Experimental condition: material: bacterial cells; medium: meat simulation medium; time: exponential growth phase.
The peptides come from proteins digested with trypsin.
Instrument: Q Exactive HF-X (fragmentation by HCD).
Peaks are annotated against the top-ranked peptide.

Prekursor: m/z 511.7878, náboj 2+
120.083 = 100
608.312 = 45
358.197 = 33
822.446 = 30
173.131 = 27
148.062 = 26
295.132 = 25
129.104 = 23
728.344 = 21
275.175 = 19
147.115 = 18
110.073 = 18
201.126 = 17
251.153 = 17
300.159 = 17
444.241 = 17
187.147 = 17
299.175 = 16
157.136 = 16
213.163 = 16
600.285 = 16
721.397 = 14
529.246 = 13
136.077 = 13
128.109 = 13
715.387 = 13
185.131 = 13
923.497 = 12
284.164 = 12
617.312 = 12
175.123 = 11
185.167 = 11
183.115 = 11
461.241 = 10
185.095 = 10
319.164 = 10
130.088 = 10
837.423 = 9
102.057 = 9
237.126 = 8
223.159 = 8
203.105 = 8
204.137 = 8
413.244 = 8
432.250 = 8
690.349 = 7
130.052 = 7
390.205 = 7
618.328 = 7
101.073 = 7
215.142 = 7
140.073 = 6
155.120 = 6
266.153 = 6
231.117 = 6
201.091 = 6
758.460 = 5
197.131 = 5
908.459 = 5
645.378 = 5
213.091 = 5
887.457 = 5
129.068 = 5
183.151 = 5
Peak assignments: {"y_1": 147.115, "y_3": 275.175, "y_4": 390.205, "y_5": 461.241, "y_6": 608.312, "y_7": 721.397, "y_8": 822.446, "y_9": 923.497, "b_2": 201.126, "y_1-H2O": 129.104, "y_1-NH3": 130.088, "b_2-H2O": 183.115, "b_3-H2O": 284.164, "a_2": 173.131, "imm(F)": 120.083}
Sequences that fit:
1. VTTIFADGAK: 0.99
Mods: none
Formula: C46H75N11O15
Calculated monoisotopic mass: 1021.5444 Da
Intensity explained: 40%
Bonds covered: 8 of 9
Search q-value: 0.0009
Measured neutral mass: 1021.561 Da
Order not shown by the fragments: G8-A9